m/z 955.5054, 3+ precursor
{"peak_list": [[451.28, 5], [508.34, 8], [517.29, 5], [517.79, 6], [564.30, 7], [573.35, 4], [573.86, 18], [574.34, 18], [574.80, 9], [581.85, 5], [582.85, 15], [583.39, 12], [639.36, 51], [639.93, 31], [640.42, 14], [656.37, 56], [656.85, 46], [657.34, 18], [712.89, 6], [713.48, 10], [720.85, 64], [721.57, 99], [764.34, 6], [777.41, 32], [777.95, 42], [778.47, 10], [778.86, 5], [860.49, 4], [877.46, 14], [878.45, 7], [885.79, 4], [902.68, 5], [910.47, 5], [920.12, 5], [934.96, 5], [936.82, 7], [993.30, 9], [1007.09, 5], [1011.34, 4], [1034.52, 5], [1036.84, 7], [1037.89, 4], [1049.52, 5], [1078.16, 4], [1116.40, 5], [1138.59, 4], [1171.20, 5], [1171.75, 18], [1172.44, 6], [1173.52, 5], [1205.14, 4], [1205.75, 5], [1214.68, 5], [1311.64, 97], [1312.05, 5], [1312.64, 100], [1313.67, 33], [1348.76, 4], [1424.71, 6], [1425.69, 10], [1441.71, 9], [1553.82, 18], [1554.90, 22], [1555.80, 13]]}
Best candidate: (tmtpro)-C(cam)LDAISSLLYLPPEQQTDDLLR, 90%
Modified residues: a TMTpro tag on the N-terminus and carbamidomethylation on C1
Formula: C120[13C]7H207N29[15N]2O41S
Monoisotopic mass: 2863.4962 Da
Intensity explained: 35%
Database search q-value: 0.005
Source protein: 26S proteasome non-ATPase regulatory subunit 5 (PSMD5, Q16401)
Protein positions: 361-382
Stretches of unproven order: C1-A4, S6-L8, P13-Q15, Q16-R22
Fragment annotation: {"y7": 860.49, "y10 +PEQ": 1214.68, "y11 +P": 1311.64, "y11(2+)": 656.37, "y12 +L": 1424.71, "y12(2+)": 712.89, "b4": 764.34, "b5 +I": 877.46, "b8(2+) +SSL": 582.85, "b9(2+) +L": 639.36, "b10(2+) +Y": 720.85, "b11 +L": 1553.82, "b11(2+)": 777.41, "b5 iso1": 878.45}

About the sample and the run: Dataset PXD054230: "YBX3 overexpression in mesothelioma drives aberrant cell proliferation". Organism: Homo sapiens. Sample details: material: cultured cells; mixed conditions: mesothelioma patient-derived cell lines 7T, 8T, 13T and healthy primary control cells. Cleaved with trypsin. Acquisition details: instrument Orbitrap Fusion Lumos, fragmentation CID. Low-resolution MS/MS; allow 0.5 m/z on fragment masses.